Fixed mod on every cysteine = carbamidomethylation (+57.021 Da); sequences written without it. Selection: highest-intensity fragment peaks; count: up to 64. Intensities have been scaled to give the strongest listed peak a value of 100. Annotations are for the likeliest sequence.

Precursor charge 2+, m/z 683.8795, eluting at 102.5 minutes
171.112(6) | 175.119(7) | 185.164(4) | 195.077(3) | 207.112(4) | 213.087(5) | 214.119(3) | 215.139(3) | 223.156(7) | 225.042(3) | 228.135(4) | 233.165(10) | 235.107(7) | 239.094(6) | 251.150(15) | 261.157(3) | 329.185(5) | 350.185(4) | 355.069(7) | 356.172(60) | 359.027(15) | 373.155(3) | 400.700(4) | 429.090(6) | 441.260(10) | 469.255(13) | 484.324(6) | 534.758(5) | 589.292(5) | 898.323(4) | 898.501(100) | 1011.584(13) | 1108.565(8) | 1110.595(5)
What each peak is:
* 898.501 = y8
* 356.172 = b3
* 251.150 = int. HL
* 1011.584 = y9
* 469.255 = b4
* 441.260 = a4
* 175.119 = y1
* 223.156 = int. HL-CO
* 171.112 = int. LG
* 589.292 = y5
Potential peptides: {"FAHLPVILGEDR": "90%"}
Modifications: none
Monoisotopic mass: 1365.7405 Da
Bonds covered: 4 of 11
Neutral mass: 1365.744 Da
Order not shown by the fragments: F1-H3, P5-I7, L8-D11

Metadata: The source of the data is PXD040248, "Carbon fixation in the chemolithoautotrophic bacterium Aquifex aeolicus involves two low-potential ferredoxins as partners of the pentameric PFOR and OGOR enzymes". Sample origin: Aquifex aeolicus. Sample conditions: strain: VF5; material: cells; medium: SME mineral medium with H2/CO2 and thiosulfate; time: late exponential phase; extract: soluble fraction. Digest: trypsin. Mass spectrometer Q Exactive, fragmentation HCD.